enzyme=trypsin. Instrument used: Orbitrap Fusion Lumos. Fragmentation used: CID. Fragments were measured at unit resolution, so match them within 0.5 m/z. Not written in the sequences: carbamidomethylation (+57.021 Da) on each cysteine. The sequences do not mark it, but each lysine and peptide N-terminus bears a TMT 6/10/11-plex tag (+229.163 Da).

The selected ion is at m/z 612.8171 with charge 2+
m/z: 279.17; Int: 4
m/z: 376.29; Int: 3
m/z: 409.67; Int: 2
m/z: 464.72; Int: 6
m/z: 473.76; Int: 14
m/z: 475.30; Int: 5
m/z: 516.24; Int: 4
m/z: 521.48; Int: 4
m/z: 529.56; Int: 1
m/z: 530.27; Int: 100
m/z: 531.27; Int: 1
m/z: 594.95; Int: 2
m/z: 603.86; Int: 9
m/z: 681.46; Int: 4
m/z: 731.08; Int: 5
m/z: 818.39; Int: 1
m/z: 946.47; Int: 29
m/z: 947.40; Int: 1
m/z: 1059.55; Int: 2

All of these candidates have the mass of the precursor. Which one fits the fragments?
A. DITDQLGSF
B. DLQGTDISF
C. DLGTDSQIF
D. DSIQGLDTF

C = DLGTDSQIF.

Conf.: 0.99
Assignments: 279.17 = y2, 818.39 = b6, 946.47 = b7, 1059.55 = b8, 603.86 = precursor-H2O++, 947.40 = b7 M+1